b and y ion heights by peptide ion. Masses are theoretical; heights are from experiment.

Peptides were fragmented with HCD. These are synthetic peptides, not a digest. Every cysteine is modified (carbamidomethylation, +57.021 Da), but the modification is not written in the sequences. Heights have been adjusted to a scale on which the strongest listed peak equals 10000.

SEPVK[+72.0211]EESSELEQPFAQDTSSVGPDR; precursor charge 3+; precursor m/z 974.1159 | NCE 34
175.119|4546 <y1>
217.082|1562 <b2>
314.135|802 <b3>
387.199|1307 <y3>
413.203|539 <b4>
444.220|6714 <y4>
543.289|2118 <y5>
613.319|1829 <b5>
630.321|1934 <y6>
640.299|694 <y12++>
688.826|1788 <y13++>
717.353|2482 <y7>
742.362|2319 <b6>
818.400|5640 <y8>
871.404|1021 <b7>
930.431|154 <b16++>
933.427|5713 <y9>
958.436|2032 <b8>
1045.468|1250 <b9>
1061.486|4353 <y10>
1132.523|5864 <y11>
1174.511|1052 <b10>
1279.591|2416 <y12>
1287.595|481 <b11>
1376.644|10000 <y13>
1416.638|205 <b12>
1504.703|462 <y14>
1544.696|228 <b13>
1633.745|337 <y15>

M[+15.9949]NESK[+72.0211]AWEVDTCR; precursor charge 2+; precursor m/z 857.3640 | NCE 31
175.119|10000 <y1>
262.086|8579 <b2>
391.128|4915 <b3>
478.160|1221 <b4>
935.393|327 <b7>
1278.531|454 <b10>

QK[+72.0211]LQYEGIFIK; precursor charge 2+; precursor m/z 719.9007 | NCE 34
147.113|8091 <y1>
260.197|6406 <y2>
329.182|6802 <b2>
407.265|9531 <y3>
442.266|4163 <b3>
520.349|1248 <y4>
570.325|657 <b4>
577.371|5503 <y5>
706.413|4631 <y6>
733.388|354 <b5>
869.477|10000 <y7>
919.452|1276 <b7>
997.535|4370 <y8>
1032.536|418 <b8>
1110.619|7783 <y9>
1179.604|351 <b9>
1310.735|604 <y10>

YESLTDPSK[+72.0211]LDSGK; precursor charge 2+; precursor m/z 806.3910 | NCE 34
147.113|1384 <y1>
204.134|714 <y2>
291.166|1245 <y3>
293.113|5073 <b2>
380.145|2524 <b3>
406.193|1641 <y4>
452.243|724 <y8++>
519.277|1764 <y5>
594.277|205 <b5>
719.393|724 <y6>
806.425|4319 <y7>
903.478|10000 <y8>
1018.505|2161 <y9>
1119.553|3076 <y10>
1232.637|753 <y11>
1319.669|1603 <y12>

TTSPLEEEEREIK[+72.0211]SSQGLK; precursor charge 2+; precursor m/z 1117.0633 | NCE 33
147.113|8535 <y1>
203.103|2893 <b2>
260.197|4692 <y2>
317.218|6753 <y3>
532.309|6602 <y5>
619.341|10000 <y6>
819.457|5635 <y7>
972.500|8647 <y16++>
1016.016|4487 <y17++>
1414.670|3970 <b12>
1614.786|6265 <b13>
1701.818|2681 <b14>

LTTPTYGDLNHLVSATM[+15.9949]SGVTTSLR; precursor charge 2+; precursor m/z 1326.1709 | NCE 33
175.119|2371 <y1>
288.203|802 <y2>
375.235|1107 <y3>
476.283|988 <y4>
577.330|1506 <y5>
733.420|1277 <y7>
820.452|2333 <y8>
1038.009|597 <b20++>
1068.535|1006 <y10>
1139.573|900 <y11>
1168.581|3367 <y22++>
1213.585|2225 <b11>
1219.105|907 <y23++>
1226.604|5283 <y12>
1325.673|2389 <y13>
1326.669|10000 <b12>
1425.737|1664 <b13>
1438.757|1170 <y14>
1575.816|1433 <y15>
1583.806|722 <b15>
1689.859|1260 <y16>

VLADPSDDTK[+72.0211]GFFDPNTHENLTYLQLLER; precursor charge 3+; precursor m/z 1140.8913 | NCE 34
175.119|10000 <y1>
213.160|7012 <b2>
304.162|1940 <y2>
399.224|2046 <b4>
417.246|3459 <y3>
658.388|3127 <y5>
920.981|8638 <y15++>
934.536|2571 <y7>
1148.667|2118 <y9>
1154.074|4473 <y19++>
1262.710|3157 <y10>
1840.955|3831 <y15>

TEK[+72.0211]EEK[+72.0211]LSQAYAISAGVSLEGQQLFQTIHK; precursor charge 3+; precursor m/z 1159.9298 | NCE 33
147.113|5103 <y1>
231.098|2004 <b2>
284.172|6260 <y2>
397.256|2299 <y3>
431.214|9214 <b3>
498.303|5327 <y4>
560.256|5693 <b4>
600.330|1774 <y10++>
626.362|2622 <y5>
644.817|4607 <b10++>
773.430|6987 <y6>
886.515|3630 <y7>
889.415|3701 <b6>
1002.499|4136 <b7>
1014.573|2783 <y8>
1199.653|10000 <y10>
1288.627|2463 <b10>
1328.696|3667 <y11>
1441.780|3311 <y12>
1528.812|9058 <y13>
1684.902|4944 <y15>
1755.939|2869 <y16>
1842.971|4778 <y17>

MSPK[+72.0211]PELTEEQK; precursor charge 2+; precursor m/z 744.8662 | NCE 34
147.113|1145 <y1>
219.080|442 <b2>
275.171|408 <y2>
404.214|396 <y3>
478.742|132 <b8++>
487.245|444 <y8++>
516.249|286 <b4>
533.257|409 <y4>
634.304|787 <y5>
635.830|1639 <y10++>
679.346|121 <y11++>
747.388|565 <y6>
876.431|329 <y7>
956.476|756 <b8>
973.484|10000 <y8>
1173.600|561 <y9>
1270.652|970 <y10>
1357.685|146 <y11>